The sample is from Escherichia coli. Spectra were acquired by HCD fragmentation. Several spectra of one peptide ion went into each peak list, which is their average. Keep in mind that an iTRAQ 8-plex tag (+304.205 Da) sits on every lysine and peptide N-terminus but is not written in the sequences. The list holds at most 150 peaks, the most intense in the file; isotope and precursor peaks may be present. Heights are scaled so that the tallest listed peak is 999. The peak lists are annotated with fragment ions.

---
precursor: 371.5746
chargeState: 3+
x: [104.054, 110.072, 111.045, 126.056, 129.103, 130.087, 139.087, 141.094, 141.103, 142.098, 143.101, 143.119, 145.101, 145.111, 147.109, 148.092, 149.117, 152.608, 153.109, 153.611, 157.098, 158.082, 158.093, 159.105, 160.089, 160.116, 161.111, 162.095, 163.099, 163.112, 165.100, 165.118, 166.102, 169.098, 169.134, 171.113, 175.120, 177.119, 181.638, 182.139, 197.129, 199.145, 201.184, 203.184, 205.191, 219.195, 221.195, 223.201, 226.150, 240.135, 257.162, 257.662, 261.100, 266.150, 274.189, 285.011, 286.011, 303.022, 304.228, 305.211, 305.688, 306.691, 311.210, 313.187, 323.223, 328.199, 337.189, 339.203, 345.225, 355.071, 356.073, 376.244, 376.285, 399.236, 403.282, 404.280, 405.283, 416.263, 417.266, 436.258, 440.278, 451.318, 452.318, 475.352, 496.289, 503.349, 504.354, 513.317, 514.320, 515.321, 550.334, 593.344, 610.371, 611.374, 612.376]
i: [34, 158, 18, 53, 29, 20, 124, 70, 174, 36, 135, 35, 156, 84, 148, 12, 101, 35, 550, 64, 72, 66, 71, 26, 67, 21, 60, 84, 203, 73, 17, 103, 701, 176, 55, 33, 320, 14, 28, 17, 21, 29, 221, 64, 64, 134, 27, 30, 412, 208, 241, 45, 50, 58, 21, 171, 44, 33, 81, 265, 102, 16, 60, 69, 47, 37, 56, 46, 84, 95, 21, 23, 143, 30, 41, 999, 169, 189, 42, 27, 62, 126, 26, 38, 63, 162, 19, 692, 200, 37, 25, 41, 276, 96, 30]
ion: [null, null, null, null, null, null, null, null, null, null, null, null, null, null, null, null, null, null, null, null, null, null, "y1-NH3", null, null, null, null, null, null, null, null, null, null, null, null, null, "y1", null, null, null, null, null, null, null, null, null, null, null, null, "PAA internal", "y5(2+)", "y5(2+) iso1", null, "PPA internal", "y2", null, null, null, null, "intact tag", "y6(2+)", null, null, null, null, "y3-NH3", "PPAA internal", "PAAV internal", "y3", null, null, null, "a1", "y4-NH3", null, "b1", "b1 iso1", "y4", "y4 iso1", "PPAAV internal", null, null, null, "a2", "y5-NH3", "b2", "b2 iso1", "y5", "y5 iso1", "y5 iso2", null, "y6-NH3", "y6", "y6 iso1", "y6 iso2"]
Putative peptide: VVPPAAVR
Match probability: 99%
Calculated monoisotopic mass: 1111.7020 Da
Bond coverage: 7 of 7
From protein: 2,3,4,5-tetrahydropyridine-2,6-dicarboxylate N-succinyltransferase (dapD, P0A9D8)
Residues: 105-112